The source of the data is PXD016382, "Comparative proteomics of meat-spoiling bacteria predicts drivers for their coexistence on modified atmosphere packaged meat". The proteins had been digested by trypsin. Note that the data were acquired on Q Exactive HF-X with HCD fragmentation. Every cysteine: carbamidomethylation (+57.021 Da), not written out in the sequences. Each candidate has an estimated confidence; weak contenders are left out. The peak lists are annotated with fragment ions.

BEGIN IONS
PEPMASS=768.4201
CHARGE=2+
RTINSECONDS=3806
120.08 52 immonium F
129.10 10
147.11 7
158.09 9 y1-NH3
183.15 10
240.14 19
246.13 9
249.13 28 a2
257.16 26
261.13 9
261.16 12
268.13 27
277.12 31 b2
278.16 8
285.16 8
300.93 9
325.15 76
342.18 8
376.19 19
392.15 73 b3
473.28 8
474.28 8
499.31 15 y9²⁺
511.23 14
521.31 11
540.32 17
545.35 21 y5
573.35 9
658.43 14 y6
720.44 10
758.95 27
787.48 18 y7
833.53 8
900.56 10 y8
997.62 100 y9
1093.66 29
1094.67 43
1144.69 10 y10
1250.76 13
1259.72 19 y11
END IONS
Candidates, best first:
1. FEDFPIEIGLLSR	99%
Bonds covered: 7 of 12; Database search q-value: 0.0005; Protein: Transcription-repair-coupling factor (mfd, A0AAW8R9C1); Protein's organism: Carnobacterium divergens; Stretches of unproven order: F1-E2, G9-R13